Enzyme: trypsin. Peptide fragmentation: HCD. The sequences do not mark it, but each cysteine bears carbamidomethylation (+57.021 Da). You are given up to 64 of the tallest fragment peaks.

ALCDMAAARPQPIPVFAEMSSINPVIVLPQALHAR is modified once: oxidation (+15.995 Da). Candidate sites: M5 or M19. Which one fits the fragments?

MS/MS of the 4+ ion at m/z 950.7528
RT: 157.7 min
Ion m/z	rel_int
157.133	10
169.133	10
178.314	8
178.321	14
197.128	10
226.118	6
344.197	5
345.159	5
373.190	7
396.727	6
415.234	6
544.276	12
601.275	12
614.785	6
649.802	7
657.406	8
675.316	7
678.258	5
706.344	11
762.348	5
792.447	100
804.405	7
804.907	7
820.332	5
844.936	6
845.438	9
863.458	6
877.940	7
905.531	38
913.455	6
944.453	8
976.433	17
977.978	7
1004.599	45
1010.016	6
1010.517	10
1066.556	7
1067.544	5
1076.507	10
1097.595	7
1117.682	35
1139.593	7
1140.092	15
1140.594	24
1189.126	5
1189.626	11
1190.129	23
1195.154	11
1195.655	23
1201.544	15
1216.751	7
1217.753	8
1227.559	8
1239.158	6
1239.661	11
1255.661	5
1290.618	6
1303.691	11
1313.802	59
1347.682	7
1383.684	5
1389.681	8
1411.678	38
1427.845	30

So it is M5: ALCDM(ox)AAARPQPIPVFAEMSSINPVIVLPQALHAR. M5, not M19, is consistent with b9 at 976.433, b11 at 1201.544 and b13 at 1411.678.

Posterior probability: 99%
Peak assignments: a2 at 157.133, int(PV-CO) at 169.133, int(PV) at 197.128, int(PQ) at 226.118, int(PVF) at 344.197, b3 at 345.159, y7++ at 396.727, int(PVFA) at 415.234, int(PVFAE) at 544.276, b11++ at 601.275, b12++ at 649.802, y12++ at 657.406, int(PVFAEM) at 675.316, b6 at 678.258, b13++ at 706.344, y7 at 792.447, b15++ at 804.405, b15++ 13C at 804.907, b8 at 820.332, b16++ at 877.940, y8 at 905.531, b17++ at 913.455, b9 at 976.433, b18++ at 977.978, y9 at 1004.599, y10 at 1117.682, y22++ at 1195.154, y22++ 13C at 1195.655, b11 at 1201.544, y11 at 1216.751, y11 13C at 1217.753, y12 at 1313.802, b13-CH4SO at 1347.682, a13 at 1383.684, b26-H2O++ at 1389.681, b13 at 1411.678, y13 at 1427.845